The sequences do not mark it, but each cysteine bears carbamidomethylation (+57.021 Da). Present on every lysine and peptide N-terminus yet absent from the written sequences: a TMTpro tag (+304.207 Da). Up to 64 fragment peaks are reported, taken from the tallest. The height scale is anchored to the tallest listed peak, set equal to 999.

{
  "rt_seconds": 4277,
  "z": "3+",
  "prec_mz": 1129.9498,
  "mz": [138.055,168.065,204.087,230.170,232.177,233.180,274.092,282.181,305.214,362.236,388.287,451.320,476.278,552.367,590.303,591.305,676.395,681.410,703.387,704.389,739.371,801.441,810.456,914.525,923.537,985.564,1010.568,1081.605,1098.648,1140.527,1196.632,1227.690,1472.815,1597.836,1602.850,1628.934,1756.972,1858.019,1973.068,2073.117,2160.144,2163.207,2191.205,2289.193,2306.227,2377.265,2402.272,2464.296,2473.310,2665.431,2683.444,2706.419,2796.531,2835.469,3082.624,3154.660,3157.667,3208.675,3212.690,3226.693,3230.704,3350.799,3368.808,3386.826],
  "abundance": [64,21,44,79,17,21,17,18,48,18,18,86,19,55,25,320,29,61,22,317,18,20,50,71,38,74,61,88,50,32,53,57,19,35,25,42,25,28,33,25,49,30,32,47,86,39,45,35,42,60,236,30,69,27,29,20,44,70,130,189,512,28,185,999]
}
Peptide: GNDIPLALESTNTEKDASLEETK
Reliability: near certain, 99%
Other contenders: none close
Modified residues: only the fixed ones; Elemental formula: C127[13C]21H246N30[15N]6O52; Share of listed intensity explained: 32%; Bond coverage: 19 of 22; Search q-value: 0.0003; Measured neutral mass: 3386.828 Da; Order not fixed by the main ion series: S10-T11, N12-E14
What each peak is: 282.181 int. PLA, 305.214 cleaved tag, 362.236 b1, 451.320 y1, 476.278 b2, 552.367 y2, 590.303 y8-NH3 2+, 591.305 b3, 676.395 a4, 681.410 y3, 704.389 b4, 801.441 b5, 810.456 y4, 914.525 b6, 923.537 y5, 985.564 b7, 1010.568 y6, 1081.605 y7, 1098.648 b8, 1196.632 y8, 1227.690 b9, 1628.934 y9, 1973.068 y12

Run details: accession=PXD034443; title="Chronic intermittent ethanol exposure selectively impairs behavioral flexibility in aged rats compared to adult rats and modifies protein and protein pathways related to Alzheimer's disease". Derived from Rattus norvegicus. Sample conditions: material: hippocampus; time: young adult (8 weeks old at start); tmt mix: ethanol gavage and water gavage rats; fraction: 18. Enzyme: trypsin. Note that the instrument was Q Exactive HF.